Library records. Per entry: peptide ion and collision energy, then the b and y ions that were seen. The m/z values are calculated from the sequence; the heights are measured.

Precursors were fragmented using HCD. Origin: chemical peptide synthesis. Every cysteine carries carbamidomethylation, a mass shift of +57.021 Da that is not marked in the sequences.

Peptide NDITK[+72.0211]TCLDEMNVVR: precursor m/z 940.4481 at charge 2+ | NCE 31
175.119 (I=100.0) "y1+"
230.077 (I=43.8) "b2+"
274.187 (I=15.0) "y2+"
343.161 (I=26.1) "b3+"
373.256 (I=2.2) "y3+"
444.209 (I=21.8) "b4+"
618.339 (I=6.4) "y5+"
618.789 (I=17.4) "y10++"
631.782 (I=2.7) "b10++"
718.847 (I=1.8) "y11++"
747.382 (I=20.3) "y6+"
803.858 (I=3.0) "b13++"
862.409 (I=29.3) "y7+"
975.493 (I=8.4) "y8+"
1133.514 (I=1.3) "b9+"
1135.523 (I=1.4) "y9+"

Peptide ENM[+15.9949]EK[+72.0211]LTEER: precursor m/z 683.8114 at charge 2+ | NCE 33
175.119 (I=100.0) "y1+"
244.093 (I=25.6) "b2+"
304.162 (I=27.6) "y2+"
391.128 (I=4.6) "b3+"
433.204 (I=15.6) "y3+"
534.252 (I=52.4) "y4+"
562.269 (I=2.5) "y8++"
647.336 (I=56.1) "y5+"
847.452 (I=33.7) "y6+"
976.495 (I=24.6) "y7+"
1123.530 (I=4.1) "y8+"

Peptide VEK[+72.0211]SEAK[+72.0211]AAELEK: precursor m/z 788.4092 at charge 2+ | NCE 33
147.113 (I=29.4) "y1+"
229.118 (I=36.5) "b2+"
276.155 (I=17.3) "y2+"
389.239 (I=27.4) "y3+"
429.234 (I=39.7) "b3+"
516.266 (I=4.1) "b4+"
518.282 (I=29.2) "y4+"
589.319 (I=35.4) "y5+"
660.356 (I=58.0) "y6+"
674.354 (I=14.8) "y11++"
716.346 (I=4.8) "b6+"
860.472 (I=44.2) "y7+"
931.509 (I=53.5) "y8+"
1060.552 (I=40.9) "y9+"
1147.584 (I=100.0) "y10+"
1347.700 (I=30.3) "y11+"

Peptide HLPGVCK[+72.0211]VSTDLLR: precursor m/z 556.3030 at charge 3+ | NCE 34
175.119 (I=18.6) "y1+"
251.150 (I=33.2) "b2+"
288.203 (I=3.9) "y2+"
401.287 (I=16.5) "y3+"
405.224 (I=5.8) "b4+"
432.723 (I=1.0) "b7++"
504.293 (I=24.0) "b5+"
516.314 (I=12.5) "y4+"
617.362 (I=16.9) "y5+"
704.394 (I=100.0) "y6+"
803.462 (I=45.5) "y7+"
1003.578 (I=10.2) "y8+"

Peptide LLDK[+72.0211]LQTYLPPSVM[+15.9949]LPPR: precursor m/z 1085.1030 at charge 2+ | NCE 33
175.119 (I=24.7) "y1+"
227.175 (I=11.0) "b2+"
342.202 (I=7.6) "b3+"
369.224 (I=19.3) "y3+"
542.318 (I=19.6) "b4+"
655.403 (I=5.2) "b5+"
783.461 (I=5.0) "b6+"
1009.550 (I=100.0) "y9+"
1047.572 (I=4.7) "b8+"
1122.634 (I=24.2) "y10+"
1285.697 (I=15.5) "y11+"
1386.745 (I=15.1) "y12+"
1514.804 (I=16.4) "y13+"
1627.888 (I=7.4) "y14+"

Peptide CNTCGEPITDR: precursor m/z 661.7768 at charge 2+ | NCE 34
175.119 (I=47.4) "y1+"
275.081 (I=38.8) "b2+"
290.146 (I=5.5) "y2+"
301.169 (I=2.9) "y5++"
376.129 (I=24.1) "b3+"
391.194 (I=11.9) "y3+"
504.278 (I=5.2) "y4+"
601.330 (I=100.0) "y5+"
730.373 (I=9.0) "y6+"
787.394 (I=56.6) "y7+"
947.425 (I=56.9) "y8+"
1048.473 (I=47.7) "y9+"
1162.516 (I=6.1) "y10+"

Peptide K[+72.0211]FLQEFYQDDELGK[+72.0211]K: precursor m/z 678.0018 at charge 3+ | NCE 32
147.113 (I=100.0) "y1+"
295.171 (I=6.0) "b4++"
347.229 (I=31.7) "y2+"
348.192 (I=62.2) "b2+"
359.692 (I=1.8) "b5++"
404.250 (I=68.3) "y3+"
433.226 (I=3.7) "b6++"
461.276 (I=19.0) "b3+"
502.748 (I=20.0) "y8++"
517.334 (I=49.7) "y4+"
584.280 (I=5.7) "y9++"
589.334 (I=52.7) "b4+"
646.377 (I=26.6) "y5+"
718.377 (I=41.5) "b5+"
761.404 (I=52.7) "y6+"
865.445 (I=15.5) "b6+"
876.431 (I=79.5) "y7+"
1004.490 (I=14.7) "y8+"
1156.567 (I=10.3) "b8+"
1167.553 (I=22.8) "y9+"
1314.621 (I=16.8) "y10+"

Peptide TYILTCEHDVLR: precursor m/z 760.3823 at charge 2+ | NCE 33
175.119 (I=17.7) "y1+"
265.118 (I=100.0) "b2+"
288.203 (I=6.2) "y2+"
378.202 (I=29.3) "b3+"
387.271 (I=19.2) "y3+"
464.719 (I=6.4) "y7++"
491.286 (I=3.1) "b4+"
502.298 (I=8.8) "y4+"
515.243 (I=23.2) "y8++"
571.785 (I=21.6) "y9++"
628.327 (I=14.3) "y10++"
639.357 (I=22.0) "y5+"
709.858 (I=4.5) "y11++"
768.400 (I=20.3) "y6+"
881.407 (I=1.3) "b7+"
928.431 (I=45.0) "y7+"
1018.466 (I=1.4) "b8+"
1029.478 (I=99.1) "y8+"
1133.493 (I=3.5) "b9+"
1142.562 (I=95.8) "y9+"
1255.646 (I=40.3) "y10+"
1345.646 (I=1.6) "b11+"

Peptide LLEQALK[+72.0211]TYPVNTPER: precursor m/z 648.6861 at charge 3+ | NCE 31
175.119 (I=15.0) "y1+"
227.175 (I=20.0) "b2+"
251.635 (I=0.5) "y4++"
304.162 (I=1.3) "y2+"
356.218 (I=2.9) "b3+"
401.214 (I=11.4) "y3+"
406.717 (I=22.9) "y7++"
434.761 (I=4.4) "b7++"
484.277 (I=4.8) "b4+"
485.284 (I=1.1) "b8++"
488.248 (I=4.3) "y8++"
502.262 (I=4.6) "y4+"
555.314 (I=13.0) "b5+"
615.342 (I=1.2) "b10++"
616.305 (I=31.6) "y5+"
668.398 (I=10.2) "b6+"
715.373 (I=12.2) "y6+"
721.898 (I=0.7) "b12++"
794.920 (I=0.7) "y13++"
812.426 (I=100.0) "y7+"
820.948 (I=0.6) "b14++"
868.514 (I=2.7) "b7+"
915.983 (I=0.6) "y15++"
969.562 (I=3.3) "b8+"
975.489 (I=9.6) "y8+"
1076.537 (I=10.0) "y9+"
1132.625 (I=0.8) "b9+"
1276.653 (I=1.0) "y10+"
1389.737 (I=0.7) "y11+"

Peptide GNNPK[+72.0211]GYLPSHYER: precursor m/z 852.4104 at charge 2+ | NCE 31
172.072 (I=14.3) "b2+"
175.119 (I=100.0) "y1+"
286.115 (I=4.3) "b3+"
304.162 (I=0.7) "y2+"
383.167 (I=1.0) "b4+"
451.230 (I=0.8) "y7++"
467.225 (I=8.1) "y3+"
583.283 (I=0.4) "b5+"
604.284 (I=1.8) "y4+"
619.302 (I=1.4) "b11++"
661.330 (I=2.7) "y10++"
691.316 (I=7.4) "y5+"
709.857 (I=46.9) "y11++"
765.355 (I=1.2) "b13++"
788.369 (I=58.0) "y6+"
803.368 (I=2.4) "b7+"
901.453 (I=20.7) "y7+"
916.452 (I=3.3) "b8+"
1013.505 (I=0.5) "b9+"
1064.516 (I=7.1) "y8+"
1121.537 (I=39.3) "y9+"
1237.596 (I=1.5) "b11+"
1321.654 (I=1.4) "y10+"
1418.706 (I=9.0) "y11+"
1532.749 (I=0.6) "y12+"

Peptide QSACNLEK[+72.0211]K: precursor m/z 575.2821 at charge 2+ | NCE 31
147.113 (I=60.0) "y1+"
216.098 (I=23.3) "b2+"
287.135 (I=31.4) "b3+"
295.181 (I=0.2) "y4++"
347.229 (I=100.0) "y2+"
352.203 (I=0.3) "y5++"
467.737 (I=1.0) "y7++"
476.271 (I=40.7) "y3+"
589.356 (I=32.6) "y4+"
703.398 (I=52.2) "y5+"
1003.451 (I=0.1) "b8+"

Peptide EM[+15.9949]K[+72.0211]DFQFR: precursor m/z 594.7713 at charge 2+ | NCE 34
175.119 (I=100.0) "y1+"
322.187 (I=5.8) "y2+"
450.246 (I=7.4) "y3+"
597.314 (I=15.1) "y4+"
712.341 (I=19.0) "y5+"
912.457 (I=20.0) "y6+"